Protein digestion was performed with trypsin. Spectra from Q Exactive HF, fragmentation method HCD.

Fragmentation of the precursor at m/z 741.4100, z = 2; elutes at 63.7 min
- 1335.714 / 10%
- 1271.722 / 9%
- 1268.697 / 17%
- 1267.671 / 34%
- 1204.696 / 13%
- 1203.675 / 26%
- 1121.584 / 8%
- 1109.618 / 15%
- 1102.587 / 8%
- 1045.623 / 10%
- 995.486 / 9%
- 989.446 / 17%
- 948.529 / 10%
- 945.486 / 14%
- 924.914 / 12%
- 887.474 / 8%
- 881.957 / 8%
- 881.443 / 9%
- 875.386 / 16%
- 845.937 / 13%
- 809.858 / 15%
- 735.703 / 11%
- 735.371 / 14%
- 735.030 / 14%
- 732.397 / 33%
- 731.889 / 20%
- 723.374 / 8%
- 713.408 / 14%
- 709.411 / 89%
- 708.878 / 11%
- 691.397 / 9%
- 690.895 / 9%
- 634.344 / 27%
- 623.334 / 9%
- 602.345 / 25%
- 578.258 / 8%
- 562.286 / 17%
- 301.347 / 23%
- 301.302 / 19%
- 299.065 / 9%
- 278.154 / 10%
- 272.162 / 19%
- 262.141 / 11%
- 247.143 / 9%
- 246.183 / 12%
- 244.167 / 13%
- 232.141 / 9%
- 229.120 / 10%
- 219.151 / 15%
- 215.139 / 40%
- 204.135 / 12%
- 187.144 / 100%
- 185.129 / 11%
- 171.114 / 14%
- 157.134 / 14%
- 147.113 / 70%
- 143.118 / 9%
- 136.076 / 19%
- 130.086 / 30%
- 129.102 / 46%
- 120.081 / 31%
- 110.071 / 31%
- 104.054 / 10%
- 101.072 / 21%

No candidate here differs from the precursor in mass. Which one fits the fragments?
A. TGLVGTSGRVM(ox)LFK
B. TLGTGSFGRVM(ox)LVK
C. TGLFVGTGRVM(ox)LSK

B: TLGTGSFGRVM(ox)LVK.

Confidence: very high, 99%
Peak identities: 104.054 (imm. M), 120.081 (imm. F), 129.102 (y(1)-H2O), 130.086 (y(1)-NH3), 147.113 (y(1)), 187.144 (a(2)), 215.139 (b(2)), 244.167 (a(3)), 246.183 (y(2)), 272.162 (b(3)), 562.286 (b(11) 2+), 602.345 (y(12)-CH4SO 2+), 634.344 (y(12) 2+), 690.895 (y(13) 2+), 691.397 (y(13) 2+ M+1), 709.411 (precursor-CH4SO 2+), 732.397 (precursor-H2O 2+), 948.529 (y(8)-NH3), 1045.623 (y(10)-CH4SO), 1109.618 (y(10)), 1267.671 (y(12)), 1271.722 (b(13)-CH4SO), 1335.714 (b(13))